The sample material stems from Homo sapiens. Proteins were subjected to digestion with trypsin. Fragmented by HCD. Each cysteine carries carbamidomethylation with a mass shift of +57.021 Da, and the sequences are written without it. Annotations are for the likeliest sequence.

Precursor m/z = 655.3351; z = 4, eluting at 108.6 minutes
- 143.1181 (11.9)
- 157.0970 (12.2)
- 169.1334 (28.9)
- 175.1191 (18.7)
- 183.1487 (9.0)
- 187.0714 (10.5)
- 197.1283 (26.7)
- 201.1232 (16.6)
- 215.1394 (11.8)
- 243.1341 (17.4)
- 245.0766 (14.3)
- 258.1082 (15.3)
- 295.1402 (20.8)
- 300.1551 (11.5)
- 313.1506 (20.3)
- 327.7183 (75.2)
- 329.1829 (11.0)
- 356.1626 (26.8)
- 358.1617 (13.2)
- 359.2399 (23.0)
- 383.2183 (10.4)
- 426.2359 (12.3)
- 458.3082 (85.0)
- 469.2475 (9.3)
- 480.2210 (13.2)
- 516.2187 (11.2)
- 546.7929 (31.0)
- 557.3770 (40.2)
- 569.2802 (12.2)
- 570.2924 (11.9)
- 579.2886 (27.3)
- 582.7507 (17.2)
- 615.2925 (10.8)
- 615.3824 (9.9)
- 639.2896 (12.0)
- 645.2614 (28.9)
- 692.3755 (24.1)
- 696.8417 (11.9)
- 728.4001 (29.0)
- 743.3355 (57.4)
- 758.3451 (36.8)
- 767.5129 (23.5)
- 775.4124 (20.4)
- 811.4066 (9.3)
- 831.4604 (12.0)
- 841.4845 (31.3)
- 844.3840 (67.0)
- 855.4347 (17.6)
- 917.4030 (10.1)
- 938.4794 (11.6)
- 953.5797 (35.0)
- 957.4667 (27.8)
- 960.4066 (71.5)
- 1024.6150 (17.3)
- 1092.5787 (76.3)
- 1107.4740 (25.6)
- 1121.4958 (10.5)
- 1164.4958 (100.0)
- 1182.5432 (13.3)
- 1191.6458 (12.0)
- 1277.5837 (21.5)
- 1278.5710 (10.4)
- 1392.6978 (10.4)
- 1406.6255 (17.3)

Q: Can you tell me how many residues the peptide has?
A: Length: 24 residues.

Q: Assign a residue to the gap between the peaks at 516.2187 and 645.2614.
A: That is a gap of 129.0427, so it matches glutamate (E) (residue mass 129.0426).

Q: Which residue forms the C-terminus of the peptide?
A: Arginine, R.

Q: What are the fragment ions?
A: b10+ (1164.4958), y4+ (458.3082), y6++ (327.7183), b8+ (960.4066), y5+ (557.3770), b6+ (758.3451), y9+ (953.5797), internal PV-CO (169.1334), b5+ (645.2614), internal PV (197.1283), b9+ (1107.4740), y7+ (767.5129), y3+ (359.2399), b11+ (1277.5837), y1+ (175.1191), internal EL (243.1341), b12+ (1406.6255), y10+ (1024.6150), b10++ (582.7507), internal LS (201.1232), internal AGE (258.1082), b11++ (639.2896), internal EL-CO (215.1394), internal GLE (300.1551), b4+ (516.2187), internal GE (187.0714), b17-H2O++ (917.4030)

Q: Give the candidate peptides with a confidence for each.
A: (carb)-TFSHELSDFGLESTAGEIPVVAIR
Est. probability: 0.99
Also possible: -

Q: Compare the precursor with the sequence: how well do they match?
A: The m/z should be 655.3329 in theory, so the error is +3.4 ppm.

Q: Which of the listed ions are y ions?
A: y1, y3, y4, y5, y6, y7, y9 and y10.

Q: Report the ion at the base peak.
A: The ion b10+ accounts for m/z 1164.4958: the first 10 residues (TFSHELSDFG), charge 1+.

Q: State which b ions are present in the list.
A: b4, b5, b6, b8, b9, b10, b11 and b12.